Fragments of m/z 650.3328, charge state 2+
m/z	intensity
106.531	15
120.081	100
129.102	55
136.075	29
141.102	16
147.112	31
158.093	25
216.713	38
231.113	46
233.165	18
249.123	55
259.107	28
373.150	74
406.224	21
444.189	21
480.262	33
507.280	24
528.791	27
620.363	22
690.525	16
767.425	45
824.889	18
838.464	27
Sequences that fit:
  EFNAAFLTTSAK	99%
PTMs: none; Precursor mass error: +0.3 ppm; Explained intensity: 64%; Source protein: Small GTP-binding protein domain (H312_00250, A0A059F541); Taxon: Anncaliia algerae; Observed mass: 1298.651 Da
Assignments: imm. F = 120.081, y1-H2O = 129.102, y1 = 147.112, a2 = 249.123, b2-H2O = 259.107, b3-H2O = 373.150, y4 = 406.224, b4-H2O = 444.189, y5 = 507.280, y6 = 620.363, y7 = 767.425, y8 = 838.464

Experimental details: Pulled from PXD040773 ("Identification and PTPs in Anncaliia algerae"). Sample organism: Anncaliia algerae. Protein digestion was performed with trypsin. Fragment spectra were generated by HCD and measured on Q Exactive HF.